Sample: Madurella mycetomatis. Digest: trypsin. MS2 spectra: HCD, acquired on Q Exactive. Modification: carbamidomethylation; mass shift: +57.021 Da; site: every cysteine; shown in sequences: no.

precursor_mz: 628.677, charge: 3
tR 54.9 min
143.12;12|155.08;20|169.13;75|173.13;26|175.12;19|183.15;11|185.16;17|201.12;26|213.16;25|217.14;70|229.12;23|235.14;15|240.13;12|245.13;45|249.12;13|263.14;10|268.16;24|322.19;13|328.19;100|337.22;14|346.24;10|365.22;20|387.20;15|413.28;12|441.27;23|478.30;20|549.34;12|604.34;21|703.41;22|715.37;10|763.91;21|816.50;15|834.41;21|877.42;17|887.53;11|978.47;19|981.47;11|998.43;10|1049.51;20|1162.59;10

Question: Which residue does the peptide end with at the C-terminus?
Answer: Lysine, K.

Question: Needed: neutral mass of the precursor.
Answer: Computed: 1883.009 Da. Method: (m/z − 1.00728) × 3.

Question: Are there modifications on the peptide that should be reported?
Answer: No reportable modification.

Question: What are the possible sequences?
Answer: LMLPPGLLATGTDEEKAK, very high, 99%

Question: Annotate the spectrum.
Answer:
y2-NH3 201.12
a2 217.14
b2 245.13
internal PGL 268.16
y3 346.24
internal LPPG 365.22
internal PPGLL 478.30
internal PPGLLA 549.34
y14++ 715.37
y15++ 763.91
y8 877.42
y9 978.47
y10 1049.51
y11 1162.59

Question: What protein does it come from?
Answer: Curved DNA-binding protein (MMYC01_202452, A0A175WAI3), residues 160 to 177.

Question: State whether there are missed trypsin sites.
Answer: 1, on the C-terminal side of K16.

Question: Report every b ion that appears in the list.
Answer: b2.